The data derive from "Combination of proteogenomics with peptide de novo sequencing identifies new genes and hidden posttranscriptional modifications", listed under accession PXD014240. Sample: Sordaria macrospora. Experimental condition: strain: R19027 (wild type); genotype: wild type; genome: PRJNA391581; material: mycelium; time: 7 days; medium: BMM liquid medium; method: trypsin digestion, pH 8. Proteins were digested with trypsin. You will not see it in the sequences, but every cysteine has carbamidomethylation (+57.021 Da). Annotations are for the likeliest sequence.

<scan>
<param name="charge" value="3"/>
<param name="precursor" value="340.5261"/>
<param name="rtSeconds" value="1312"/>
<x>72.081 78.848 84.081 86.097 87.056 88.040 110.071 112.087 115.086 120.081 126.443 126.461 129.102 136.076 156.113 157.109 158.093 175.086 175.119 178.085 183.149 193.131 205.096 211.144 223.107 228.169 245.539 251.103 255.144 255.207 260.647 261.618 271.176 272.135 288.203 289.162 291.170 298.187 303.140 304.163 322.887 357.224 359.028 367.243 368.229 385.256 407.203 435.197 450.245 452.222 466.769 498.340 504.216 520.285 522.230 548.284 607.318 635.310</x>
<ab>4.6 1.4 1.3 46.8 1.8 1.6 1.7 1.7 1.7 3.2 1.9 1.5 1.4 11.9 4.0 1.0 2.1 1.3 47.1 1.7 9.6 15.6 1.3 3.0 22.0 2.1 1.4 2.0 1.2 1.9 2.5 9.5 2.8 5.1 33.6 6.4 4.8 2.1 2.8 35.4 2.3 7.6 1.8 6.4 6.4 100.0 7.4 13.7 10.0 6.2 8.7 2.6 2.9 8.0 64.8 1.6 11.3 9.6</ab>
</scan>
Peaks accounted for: 175.119 = y1 +R, 288.203 = y2 +I, 385.256 = y3 +P, 193.131 = y3^2, 498.340 = y4 +L, 466.769 = y7^2 +YRD, 251.103 = b2 +SY, 407.203 = b3 +R, 522.230 = b4 +D, 261.618 = b4^2, 635.310 = b5 +L, 157.109 = y1-H2O, 158.093 = y1-NH3, 271.176 = y2-NH3, 367.243 = y3-H2O, 368.229 = y3-NH3, 504.216 = b4-H2O, 223.107 = a2, 607.318 = a5, 183.149 = LP-CO internal, 211.144 = LP internal, 272.135 = RD internal, 435.197 = YRD internal, 548.284 = YRDL internal, 86.097 = L/I immonium, 88.040 = D immonium, 112.087 = R-NH3 immonium, 136.076 = Y immonium
ID: SYRDLPIR (almost certain, 99%)
Modifications: none
Elemental formula: C45H74N14O13
Mass error: +0.5 ppm
Bond coverage: 7 of 7
From protein: threonine--tRNA ligase (SMACR_02860, A0A8S8ZW94)
Organism: Sordaria macrospora